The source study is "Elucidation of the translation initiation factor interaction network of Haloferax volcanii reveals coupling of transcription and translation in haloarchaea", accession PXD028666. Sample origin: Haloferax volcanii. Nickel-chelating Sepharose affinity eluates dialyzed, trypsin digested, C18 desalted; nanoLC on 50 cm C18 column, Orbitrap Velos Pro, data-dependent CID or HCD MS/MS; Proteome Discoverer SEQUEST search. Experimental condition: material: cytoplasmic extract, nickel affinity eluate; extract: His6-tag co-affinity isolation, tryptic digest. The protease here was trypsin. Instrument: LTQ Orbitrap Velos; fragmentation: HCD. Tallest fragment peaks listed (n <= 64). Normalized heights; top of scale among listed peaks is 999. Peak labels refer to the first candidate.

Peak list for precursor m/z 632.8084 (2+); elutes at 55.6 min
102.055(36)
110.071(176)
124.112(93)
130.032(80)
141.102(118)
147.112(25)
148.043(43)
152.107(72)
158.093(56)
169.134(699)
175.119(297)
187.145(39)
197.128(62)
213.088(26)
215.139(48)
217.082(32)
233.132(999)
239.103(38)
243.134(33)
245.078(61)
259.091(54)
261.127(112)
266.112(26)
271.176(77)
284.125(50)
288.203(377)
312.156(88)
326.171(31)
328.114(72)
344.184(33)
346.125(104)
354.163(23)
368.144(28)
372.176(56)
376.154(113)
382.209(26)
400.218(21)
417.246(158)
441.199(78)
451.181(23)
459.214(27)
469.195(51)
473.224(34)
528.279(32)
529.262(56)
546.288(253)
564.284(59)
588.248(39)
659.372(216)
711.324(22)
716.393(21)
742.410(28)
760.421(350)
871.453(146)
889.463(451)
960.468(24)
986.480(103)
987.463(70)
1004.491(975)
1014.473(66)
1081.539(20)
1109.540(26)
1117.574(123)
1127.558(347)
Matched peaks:
- 175.119: y1
- 288.203: y2
- 417.246: y3
- 546.288: y4
- 659.372: y5
- 760.421: y6
- 889.463: y7
- 1004.491: y8
- 1117.574: y9
- 261.127: b2
- 376.154: b3
- 158.093: y1-NH3
- 271.176: y2-NH3
- 400.218: y3-NH3
- 528.279: y4-H2O
- 529.262: y4-NH3
- 742.410: y6-H2O
- 871.453: y7-H2O
- 986.480: y8-H2O
- 987.463: y8-NH3
- 197.128: b2-CH4SO
- 312.156: b3-CH4SO
- 441.199: b4-CH4SO
- 233.132: a2
- 187.145: int TI-CO
- 215.139: int TI
- 217.082: int DE-CO
- 243.134: int IE
- 245.078: int DE
- 259.091: int EE
- 326.171: int ETI-H2O
- 328.114: int DET-H2O
- 344.184: int ETI
- 346.125: int DET
- 354.163: int IEE-H2O
- 372.176: int IEE
- 473.224: int ETIE
- 102.055: imm. E
First choice: M(+15.99)IDETIEEIR
Reliability: 99%
Next best: none
Modifications: oxidation on M1; Molecular formula: C52H89N13O21S; Calculated monoisotopic mass: 1263.6017 Da; Backbone bonds with an ion: 9 of 9